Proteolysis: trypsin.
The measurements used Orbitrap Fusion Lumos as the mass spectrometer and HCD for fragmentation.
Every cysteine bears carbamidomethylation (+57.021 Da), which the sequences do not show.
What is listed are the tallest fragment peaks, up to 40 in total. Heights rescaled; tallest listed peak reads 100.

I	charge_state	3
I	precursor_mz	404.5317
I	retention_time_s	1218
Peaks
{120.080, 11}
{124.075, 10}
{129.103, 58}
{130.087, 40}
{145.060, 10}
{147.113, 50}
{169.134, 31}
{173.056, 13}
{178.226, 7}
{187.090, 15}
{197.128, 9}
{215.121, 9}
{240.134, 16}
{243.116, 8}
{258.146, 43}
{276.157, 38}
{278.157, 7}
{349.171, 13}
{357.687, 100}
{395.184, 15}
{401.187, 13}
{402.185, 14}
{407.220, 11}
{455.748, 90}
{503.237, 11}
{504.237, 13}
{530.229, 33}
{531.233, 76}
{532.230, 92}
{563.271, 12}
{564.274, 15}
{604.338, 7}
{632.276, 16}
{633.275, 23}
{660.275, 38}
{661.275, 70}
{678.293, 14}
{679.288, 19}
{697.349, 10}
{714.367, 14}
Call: DGEPVPGDRGGR
Reliability: strong, 90%
Modifications: none | Calculated monoisotopic mass: 1210.5691 Da | Matched intensity: 23% | Precursor neutral mass: 1210.573 Da
Interpreted peaks:
a(2): 145.060
b(2): 173.056
y(7)-NH3++: 349.171
y(7)++: 357.687
y(8)++: 407.220
y(9)++: 455.748
y(7): 714.367